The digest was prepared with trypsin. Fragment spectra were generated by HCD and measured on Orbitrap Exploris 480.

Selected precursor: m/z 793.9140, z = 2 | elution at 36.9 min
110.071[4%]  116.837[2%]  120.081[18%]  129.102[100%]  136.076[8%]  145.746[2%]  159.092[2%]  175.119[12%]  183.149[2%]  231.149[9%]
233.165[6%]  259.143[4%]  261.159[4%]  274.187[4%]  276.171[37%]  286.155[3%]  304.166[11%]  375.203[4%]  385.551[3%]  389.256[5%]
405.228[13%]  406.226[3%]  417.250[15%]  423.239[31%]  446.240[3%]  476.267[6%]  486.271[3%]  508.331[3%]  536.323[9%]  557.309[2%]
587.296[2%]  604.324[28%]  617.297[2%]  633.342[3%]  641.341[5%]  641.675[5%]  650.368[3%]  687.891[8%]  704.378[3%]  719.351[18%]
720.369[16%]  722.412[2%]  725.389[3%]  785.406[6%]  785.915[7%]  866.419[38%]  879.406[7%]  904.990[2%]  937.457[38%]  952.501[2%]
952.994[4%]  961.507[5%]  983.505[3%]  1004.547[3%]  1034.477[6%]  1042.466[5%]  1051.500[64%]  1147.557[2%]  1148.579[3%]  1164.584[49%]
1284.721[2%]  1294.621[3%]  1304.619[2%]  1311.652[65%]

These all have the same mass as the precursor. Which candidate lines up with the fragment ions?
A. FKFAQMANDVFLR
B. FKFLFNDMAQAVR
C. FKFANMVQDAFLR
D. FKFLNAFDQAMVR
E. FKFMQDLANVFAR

D, sequence FKFLNAFDQAMVR. Count of matched b and y ions: 6 for A, 9 for B, 7 for C, 16 for D and 6 for E.

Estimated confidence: firm
Fragment annotation: immonium F = 120.081 | y1 = 175.119 | internal FL-CO = 233.165 | b2-NH3 = 259.143 | internal FL = 261.159 | y2 = 274.187 | b2 = 276.171 | internal FLN = 375.203 | internal KFL = 389.256 | y3 = 405.228 | b3 = 423.239 | internal FLNA = 446.240 | y4 = 476.267 | a4 = 508.331 | b4 = 536.323 | y5-NH3 = 587.296 | y5 = 604.324 | b5-NH3 = 633.342 | b5 = 650.368 | b6-NH3 = 704.378 | y6 = 719.351 | precursor-NH3²⁺ = 785.406 | precursor-NH3²⁺ iso1 = 785.915 | y7 = 866.419 | y8 = 937.457 | b8 = 983.505 | y9-NH3 = 1034.477 | y9 = 1051.500 | y10-NH3 = 1147.557 | y10 = 1164.584 | y11-NH3 = 1294.621 | y11 = 1311.652